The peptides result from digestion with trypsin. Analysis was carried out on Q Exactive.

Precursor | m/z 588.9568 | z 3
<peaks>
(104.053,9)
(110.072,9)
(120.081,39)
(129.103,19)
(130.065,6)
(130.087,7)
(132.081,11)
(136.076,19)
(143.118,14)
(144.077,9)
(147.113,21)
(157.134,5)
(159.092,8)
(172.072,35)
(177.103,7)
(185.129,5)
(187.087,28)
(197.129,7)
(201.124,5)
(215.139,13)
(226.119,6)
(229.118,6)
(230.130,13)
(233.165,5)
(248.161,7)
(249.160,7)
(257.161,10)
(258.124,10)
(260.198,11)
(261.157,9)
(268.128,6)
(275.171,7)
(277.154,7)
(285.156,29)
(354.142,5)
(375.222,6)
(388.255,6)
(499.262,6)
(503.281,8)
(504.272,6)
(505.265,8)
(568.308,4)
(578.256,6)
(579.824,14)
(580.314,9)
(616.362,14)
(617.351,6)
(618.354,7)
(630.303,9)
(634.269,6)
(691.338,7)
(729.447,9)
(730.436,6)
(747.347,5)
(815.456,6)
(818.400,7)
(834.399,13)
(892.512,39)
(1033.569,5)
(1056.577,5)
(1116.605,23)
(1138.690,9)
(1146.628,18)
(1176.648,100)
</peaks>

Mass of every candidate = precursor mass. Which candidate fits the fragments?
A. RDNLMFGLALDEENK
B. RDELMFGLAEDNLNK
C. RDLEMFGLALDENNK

A, which is RDNLMFGLALDEENK. b and y ion matches: 8 for A, 2 for B and 2 for C.

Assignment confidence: 99%
Fragment matches: 104.053 -> M immonium, 120.081 -> F immonium, 129.103 -> y1-H2O, 130.087 -> y1-NH3, 147.113 -> y1, 187.087 -> y3-NH3^2, 261.157 -> y2, 499.262 -> b4, 630.303 -> b5, 634.269 -> y5, 747.347 -> y6, 818.400 -> y7, 834.399 -> b7